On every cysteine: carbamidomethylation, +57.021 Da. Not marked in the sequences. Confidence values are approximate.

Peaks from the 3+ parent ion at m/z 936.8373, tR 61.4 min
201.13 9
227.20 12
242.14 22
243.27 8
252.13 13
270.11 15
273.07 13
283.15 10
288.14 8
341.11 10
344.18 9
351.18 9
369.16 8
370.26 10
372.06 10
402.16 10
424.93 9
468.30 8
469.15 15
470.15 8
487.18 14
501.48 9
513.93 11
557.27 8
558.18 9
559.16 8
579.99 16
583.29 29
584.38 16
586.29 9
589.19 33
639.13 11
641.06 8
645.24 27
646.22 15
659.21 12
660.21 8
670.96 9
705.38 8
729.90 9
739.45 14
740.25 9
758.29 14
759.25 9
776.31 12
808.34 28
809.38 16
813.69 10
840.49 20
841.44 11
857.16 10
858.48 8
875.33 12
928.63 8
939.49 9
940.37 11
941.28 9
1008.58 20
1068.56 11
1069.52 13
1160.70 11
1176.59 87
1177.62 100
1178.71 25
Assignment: IQYGGSVAVSGLTGGGEVPATVYPFILR
Confidence: 0.90
Formula: C129H202N32O38
Mass error: +1.5 ppm
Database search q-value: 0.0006
Protein match: Putative quinone oxidoreductase YhfP (yhfP, O07615)
Organism: Bacillus subtilis
Peak identities: 288.14 -> y2, 201.13 -> y3²⁺, 645.24 -> y5, 808.34 -> y6, 1008.58 -> y8, 1176.59 -> y10, 242.14 -> b2, 705.38 -> b7, 776.31 -> b8, 875.33 -> b9, 270.11 -> y2-H2O, 589.19 -> b6-NH3 or y10²⁺, 758.29 -> b8-H2O or b17-H2O²⁺, 646.22 -> y5+i, 809.38 -> y6+i

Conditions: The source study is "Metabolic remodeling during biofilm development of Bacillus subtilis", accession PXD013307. The specimen is from Bacillus subtilis subsp. subtilis NCIB 3610 = ATCC 6051 = DSM 10. The sample: strain: NCIB 3610; material: pellicle biofilm cells; time: 32 h. For digestion, trypsin was used. Fragmentation = HCD. The fragment scans are low resolution (about ±0.5 m/z).